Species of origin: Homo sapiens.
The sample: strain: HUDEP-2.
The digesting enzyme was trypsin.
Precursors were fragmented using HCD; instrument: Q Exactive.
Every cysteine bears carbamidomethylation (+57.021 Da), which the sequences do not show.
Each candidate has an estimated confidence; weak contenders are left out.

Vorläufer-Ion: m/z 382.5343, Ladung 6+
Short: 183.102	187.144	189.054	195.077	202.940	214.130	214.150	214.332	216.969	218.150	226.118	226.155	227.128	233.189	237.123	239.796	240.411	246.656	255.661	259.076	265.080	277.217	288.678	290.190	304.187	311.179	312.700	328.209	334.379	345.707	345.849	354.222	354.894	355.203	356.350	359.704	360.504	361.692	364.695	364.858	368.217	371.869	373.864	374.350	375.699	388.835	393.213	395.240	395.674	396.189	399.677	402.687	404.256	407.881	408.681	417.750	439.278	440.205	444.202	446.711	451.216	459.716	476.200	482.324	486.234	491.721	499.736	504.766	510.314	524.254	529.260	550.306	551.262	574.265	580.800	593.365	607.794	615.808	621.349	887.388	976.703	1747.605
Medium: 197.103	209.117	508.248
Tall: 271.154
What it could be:
1. GRPKAPQVYTIPPPKEQM[+15.9949]AK with a calcium ion in place of two protons (+37.947 Da) (unlocalised) (probable)
Marked peaks: b2-NH3 at 197.103, b2 at 214.130, y2 at 218.150, b5-H2O^2 at 246.656, b5^2 at 255.661, b6^2 at 304.187, b3 at 311.179, b7-NH3^2 at 359.704, y9^3 at 360.504, b7^2 at 368.217, prec-CH4SO^6 at 371.869, b8^2 at 417.750, b4 at 439.278, y12^3 at 486.234, y8^2 at 491.721, b5 at 510.314